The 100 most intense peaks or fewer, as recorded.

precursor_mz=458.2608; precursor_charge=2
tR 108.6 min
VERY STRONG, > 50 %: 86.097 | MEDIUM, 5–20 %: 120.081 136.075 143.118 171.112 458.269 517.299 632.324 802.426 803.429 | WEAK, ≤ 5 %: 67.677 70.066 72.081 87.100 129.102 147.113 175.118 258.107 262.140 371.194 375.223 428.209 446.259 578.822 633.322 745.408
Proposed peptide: LGLDAALDK (very high, 99%)
Mods: none; Formula: C40H70N10O14; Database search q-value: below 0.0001; Source protein: NADH-quinone oxidoreductase subunit G (nuoG, Q88FH2); Location: 290-298; Taxon: Pseudomonas putida; Order taken from the database: none
Ion assignments: 86.097: immonium L/I, 802.426: y8, 632.324: y6, 171.112: b2, 143.118: a2, 517.299: y5, 803.429: y8 iso1, 745.408: y7, 262.140: y2, 129.102: y1-18, 375.223: y3, 446.259: y4, 633.322: y6 iso1, 371.194: int LDAA, 87.100: immonium L/I iso1, 147.113: y1, 258.107: int DAA

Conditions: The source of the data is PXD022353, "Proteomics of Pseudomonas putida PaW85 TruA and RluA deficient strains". The biological material was derived from Pseudomonas putida KT2440. Experimental condition: strain: PaW85 (KT2440 isogenic); material: whole cells; genotype: wild type; medium: M9 glucose + casamino acids; time: mid-log phase. Cleavage enzyme: trypsin. Mass spectrometer: LTQ Orbitrap XL.